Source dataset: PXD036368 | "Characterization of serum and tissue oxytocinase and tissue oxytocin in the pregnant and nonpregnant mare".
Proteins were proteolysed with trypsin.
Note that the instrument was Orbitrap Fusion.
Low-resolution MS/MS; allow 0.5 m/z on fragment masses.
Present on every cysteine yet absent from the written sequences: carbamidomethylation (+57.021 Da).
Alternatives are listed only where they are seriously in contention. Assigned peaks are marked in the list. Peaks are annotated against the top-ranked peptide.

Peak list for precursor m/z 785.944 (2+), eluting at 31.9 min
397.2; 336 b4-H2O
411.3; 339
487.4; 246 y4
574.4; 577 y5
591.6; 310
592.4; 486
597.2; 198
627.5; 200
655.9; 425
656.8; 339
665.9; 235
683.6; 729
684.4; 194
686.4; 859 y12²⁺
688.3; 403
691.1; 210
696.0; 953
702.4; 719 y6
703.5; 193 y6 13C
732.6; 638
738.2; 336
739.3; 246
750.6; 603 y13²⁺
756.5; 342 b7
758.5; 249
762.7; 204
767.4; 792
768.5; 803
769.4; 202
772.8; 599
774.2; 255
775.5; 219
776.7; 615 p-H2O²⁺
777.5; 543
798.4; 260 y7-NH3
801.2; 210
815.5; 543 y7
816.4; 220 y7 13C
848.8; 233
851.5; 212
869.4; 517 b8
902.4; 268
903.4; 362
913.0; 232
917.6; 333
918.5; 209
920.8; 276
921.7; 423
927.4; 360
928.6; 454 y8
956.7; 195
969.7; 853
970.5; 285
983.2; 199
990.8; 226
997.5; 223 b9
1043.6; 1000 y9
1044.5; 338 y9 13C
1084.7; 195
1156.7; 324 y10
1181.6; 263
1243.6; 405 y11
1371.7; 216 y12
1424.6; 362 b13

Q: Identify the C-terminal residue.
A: The residue is lysine (K).

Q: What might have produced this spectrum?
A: AQQSLDLIQSQIVK [confident]

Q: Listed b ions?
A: b7, b8, b9 and b13.